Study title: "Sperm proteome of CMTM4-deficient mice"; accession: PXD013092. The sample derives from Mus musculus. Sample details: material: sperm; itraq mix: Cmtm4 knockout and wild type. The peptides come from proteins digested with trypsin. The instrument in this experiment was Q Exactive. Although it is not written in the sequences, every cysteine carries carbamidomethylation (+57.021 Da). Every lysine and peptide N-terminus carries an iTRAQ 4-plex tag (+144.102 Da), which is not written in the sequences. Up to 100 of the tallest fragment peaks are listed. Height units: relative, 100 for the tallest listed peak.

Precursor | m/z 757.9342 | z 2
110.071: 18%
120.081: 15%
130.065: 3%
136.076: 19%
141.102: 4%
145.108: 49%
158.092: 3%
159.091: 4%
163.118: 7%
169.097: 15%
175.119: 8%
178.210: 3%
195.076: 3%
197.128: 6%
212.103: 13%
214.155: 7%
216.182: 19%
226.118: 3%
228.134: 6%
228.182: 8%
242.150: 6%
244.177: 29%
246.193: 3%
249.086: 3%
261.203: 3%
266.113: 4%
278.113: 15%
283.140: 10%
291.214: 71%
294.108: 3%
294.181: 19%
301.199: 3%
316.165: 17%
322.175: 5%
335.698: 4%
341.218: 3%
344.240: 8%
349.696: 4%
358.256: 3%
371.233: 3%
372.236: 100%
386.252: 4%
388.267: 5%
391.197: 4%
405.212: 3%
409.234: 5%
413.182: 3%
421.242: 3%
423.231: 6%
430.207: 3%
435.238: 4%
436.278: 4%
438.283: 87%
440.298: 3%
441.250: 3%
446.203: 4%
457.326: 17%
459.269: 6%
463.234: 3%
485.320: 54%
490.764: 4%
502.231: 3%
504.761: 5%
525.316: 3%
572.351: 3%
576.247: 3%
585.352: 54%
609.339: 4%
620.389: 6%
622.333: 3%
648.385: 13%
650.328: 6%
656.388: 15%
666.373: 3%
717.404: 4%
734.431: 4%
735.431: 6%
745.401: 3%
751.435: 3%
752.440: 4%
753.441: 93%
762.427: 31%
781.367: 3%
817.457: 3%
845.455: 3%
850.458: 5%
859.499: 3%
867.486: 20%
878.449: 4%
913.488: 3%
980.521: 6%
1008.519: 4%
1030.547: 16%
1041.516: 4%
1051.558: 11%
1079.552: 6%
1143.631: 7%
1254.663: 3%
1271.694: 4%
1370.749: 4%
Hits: {"VQIYNPAFFK": "99%"}
Precursor mass error: +0.1 ppm | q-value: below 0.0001 | Order not shown by the fragments: none
Marked peaks:
372.24 b2
753.44 y5
438.28 y2
291.21 y1
485.32 b3
585.35 y3
145.11 cleaved tag
762.43 b5
244.18 b1
867.49 y6
136.08 Y immonium
216.18 a1
316.17 internal-PAF
457.33 a3
1030.55 y7
169.10 internal-PA
656.39 y4
120.08 F immonium
278.11 internal-YN
212.10 internal-NP
648.39 b4
283.14 internal-NPA
344.24 a2
214.16 internal-QI-28
1143.63 y8
242.15 internal-QI
620.39 a4
850.46 y6-17
141.10 internal-PA-28
1271.69 y9
446.20 internal-YNPA
391.20 internal-IYN
734.43 a5
430.21 internal-NPAF
913.49 b7-17
463.23 internal-PAFF
1254.66 y9-17
745.40 b5-17
405.21 internal-QIY